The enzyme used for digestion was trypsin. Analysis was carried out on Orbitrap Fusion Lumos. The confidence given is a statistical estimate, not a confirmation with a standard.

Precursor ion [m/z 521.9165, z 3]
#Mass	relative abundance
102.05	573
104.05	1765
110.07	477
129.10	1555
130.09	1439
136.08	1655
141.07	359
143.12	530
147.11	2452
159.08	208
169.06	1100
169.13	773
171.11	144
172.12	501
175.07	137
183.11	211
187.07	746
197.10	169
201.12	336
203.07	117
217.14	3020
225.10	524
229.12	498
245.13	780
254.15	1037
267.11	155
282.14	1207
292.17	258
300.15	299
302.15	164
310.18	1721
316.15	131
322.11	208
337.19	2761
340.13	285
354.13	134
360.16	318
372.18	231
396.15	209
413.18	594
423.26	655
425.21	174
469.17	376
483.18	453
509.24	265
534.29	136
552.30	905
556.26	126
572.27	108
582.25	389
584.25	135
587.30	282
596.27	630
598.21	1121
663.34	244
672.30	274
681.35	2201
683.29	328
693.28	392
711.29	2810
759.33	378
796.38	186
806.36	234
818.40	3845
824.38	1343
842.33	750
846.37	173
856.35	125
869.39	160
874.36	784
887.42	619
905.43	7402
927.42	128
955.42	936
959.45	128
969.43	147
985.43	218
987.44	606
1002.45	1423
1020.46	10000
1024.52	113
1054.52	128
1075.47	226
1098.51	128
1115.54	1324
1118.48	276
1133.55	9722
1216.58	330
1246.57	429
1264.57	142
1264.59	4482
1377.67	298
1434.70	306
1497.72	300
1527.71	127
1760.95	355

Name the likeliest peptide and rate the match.
EGLMLDSHEELYK (99%)

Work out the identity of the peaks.
102.05 = a1; 104.05 = Imm-M; 110.07 = Imm-H; 129.10 = y1-H2O; 130.09 = y1-NH3; 136.08 = Imm-Y; 143.12 = int(GL-CO); 147.11 = y1; 159.08 = a2; 169.06 = b2-H2O; 171.11 = int(GL); 175.07 = int(DS-CO); 187.07 = b2; 197.10 = int(SH-CO); 201.12 = int(LD-CO); 203.07 = int(DS); 217.14 = int(LM-CO); 225.10 = int(SH); 229.12 = int(LD); 245.13 = int(LM); 267.11 = int(HE); 282.14 = b3-H2O; 292.17 = y2-H2O; 300.15 = b3; 302.15 = int(GLM); 310.18 = y2; 316.15 = int(LDS); 322.11 = int(DSH-H2O); 340.13 = int(DSH); 360.16 = int(MLD); 372.18 = int(EEL); 396.15 = int(HEE); 413.18 = b4-H2O; 423.26 = y3; 469.17 = int(DSHE); 483.18 = int(SHEE); 534.29 = y4-H2O; 552.30 = y4; 663.34 = y5-H2O; 681.35 = y5; 818.40 = y6; 887.42 = y7-H2O; 905.43 = y7; 1002.45 = y8-H2O; 1020.46 = y8; 1115.54 = y9-H2O; 1133.55 = y9; 1246.57 = y10-H2O; 1264.59 = y10; 1377.67 = y11; 1434.70 = y12